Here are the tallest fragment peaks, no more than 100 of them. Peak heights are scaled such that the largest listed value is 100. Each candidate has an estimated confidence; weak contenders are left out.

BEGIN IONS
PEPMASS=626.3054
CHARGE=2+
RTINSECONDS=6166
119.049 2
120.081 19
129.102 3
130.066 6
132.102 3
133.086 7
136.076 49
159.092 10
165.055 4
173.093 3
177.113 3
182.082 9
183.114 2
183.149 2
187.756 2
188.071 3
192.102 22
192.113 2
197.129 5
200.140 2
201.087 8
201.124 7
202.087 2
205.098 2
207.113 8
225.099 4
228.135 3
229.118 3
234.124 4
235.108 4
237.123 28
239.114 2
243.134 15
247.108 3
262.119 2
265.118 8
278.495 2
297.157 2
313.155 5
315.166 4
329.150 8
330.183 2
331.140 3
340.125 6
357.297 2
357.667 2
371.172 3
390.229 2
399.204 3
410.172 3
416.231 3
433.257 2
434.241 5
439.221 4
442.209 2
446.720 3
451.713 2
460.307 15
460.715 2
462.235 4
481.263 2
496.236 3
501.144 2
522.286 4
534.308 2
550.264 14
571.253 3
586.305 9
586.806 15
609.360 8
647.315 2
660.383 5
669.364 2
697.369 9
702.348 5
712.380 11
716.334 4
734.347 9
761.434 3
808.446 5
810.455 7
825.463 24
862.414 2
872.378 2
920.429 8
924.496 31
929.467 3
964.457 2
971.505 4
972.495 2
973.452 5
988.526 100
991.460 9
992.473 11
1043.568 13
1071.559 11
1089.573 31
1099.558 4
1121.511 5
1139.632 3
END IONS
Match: SHDPLPSWAEL
Match confidence: 90%
Calculated monoisotopic mass: 1250.5932 Da | Error: +2.5 ppm | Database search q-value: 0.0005 | From protein: Pre-B-cell leukemia transcription factor-interacting protein 1 (PBXIP1, Q96AQ6) | Protein positions: 567-577 | Species: Homo sapiens | Residues whose order the peaks leave open: S1-H2, P4-L5
Annotated peaks: 132.10 y(1); 159.09 imm. W; 225.10 b(2); 243.13 y(2)-H2O; 340.13 b(3); 451.71 b(8)-H2O^2; 460.72 b(8)^2; 496.24 b(9)^2; 550.26 b(5); 647.32 b(6); 702.35 y(6); 716.33 b(7)-H2O; 734.35 b(7); 920.43 b(8); 973.45 b(9)-H2O; 991.46 b(9)
Apparently also in the isolation window: YTYLRINFY, 2+, precursor 626.82. Ions: 182.08 y(1); 265.12 b(2); 329.15 y(2); 697.37 b(5); 712.38 y(5); 810.46 b(6); 825.46 y(6); 924.50 b(7); 988.53 y(7); 1071.56 b(8); 1089.57 y(8)

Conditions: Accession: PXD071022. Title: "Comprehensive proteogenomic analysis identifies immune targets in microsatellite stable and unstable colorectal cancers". The biological material was derived from Homo sapiens. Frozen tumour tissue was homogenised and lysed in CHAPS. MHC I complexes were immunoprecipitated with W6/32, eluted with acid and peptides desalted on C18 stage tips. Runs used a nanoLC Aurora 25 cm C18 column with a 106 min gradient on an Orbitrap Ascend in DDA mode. Experimental condition: material: primary tumor tissue (colon); clinical group: colorectal adenocarcinoma; extract: HLA class I peptides (W6/32 immunoprecipitation). Sample preparation did not include digestion with a protease. Tandem mass spectra were obtained on Orbitrap Ascend.